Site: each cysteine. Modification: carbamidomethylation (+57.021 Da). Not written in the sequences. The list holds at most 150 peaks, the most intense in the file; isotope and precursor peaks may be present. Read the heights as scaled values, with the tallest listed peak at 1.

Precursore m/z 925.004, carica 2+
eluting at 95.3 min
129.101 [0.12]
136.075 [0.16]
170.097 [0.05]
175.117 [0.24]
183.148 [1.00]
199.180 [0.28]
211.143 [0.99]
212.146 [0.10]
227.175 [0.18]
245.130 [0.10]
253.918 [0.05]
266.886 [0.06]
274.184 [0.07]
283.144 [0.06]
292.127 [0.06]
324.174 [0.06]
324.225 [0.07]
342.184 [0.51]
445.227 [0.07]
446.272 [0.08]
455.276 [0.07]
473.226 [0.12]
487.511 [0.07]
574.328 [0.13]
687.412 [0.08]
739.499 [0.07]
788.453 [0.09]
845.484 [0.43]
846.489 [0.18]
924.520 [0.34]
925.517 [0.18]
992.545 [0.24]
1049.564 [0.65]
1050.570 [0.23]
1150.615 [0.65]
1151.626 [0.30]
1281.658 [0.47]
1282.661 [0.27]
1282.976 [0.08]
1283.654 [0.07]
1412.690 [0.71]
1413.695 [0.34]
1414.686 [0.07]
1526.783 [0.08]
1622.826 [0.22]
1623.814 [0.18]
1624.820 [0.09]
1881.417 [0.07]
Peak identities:
183.148,internal IP-CO
211.143,internal IP
1412.690,y13+
1049.564,y10+
1150.615,y11+
342.184,internal PIM
1281.658,y12+
845.484,y8+
1413.695,y13+ 13C
1151.626,y11+ 13C
199.180,a2+
1282.661,y12+ 13C
175.117,y1+
992.545,y9+
1050.570,y10+ 13C
1622.826,y15+
227.175,b2+
846.489,y8+ 13C
574.328,y5+
245.130,internal IM
212.146,internal IP 13C
788.453,y7+
446.272,y4+
687.412,y6+
324.225,b3+
1414.686,y13+ 13C2
1283.654,y12+ 13C2
274.184,y2+
What it could be: {"IIPIMMTGFGTIQTAVR": "99%"}
Elemental formula: C83H141N21O22S2 | Share of listed intensity explained: 81% | Bond coverage: 14 of 16 | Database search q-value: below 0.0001 | Species: Nitrospira moscoviensis

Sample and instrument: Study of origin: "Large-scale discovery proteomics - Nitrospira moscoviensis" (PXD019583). Species of origin: Nitrospira moscoviensis. Conditions of this sample: run type: fraction series; strain: M-1; genome: NZ_CP011801.1; material: cells; medium: NOB mineral salts medium with nitrite; setting: membrane bioreactor, steady state; extract: soluble protein fraction, high pH reversed-phase fractionated; fraction: high pH fraction 8. The peptides result from digestion with trypsin. Acquired on Q Exactive.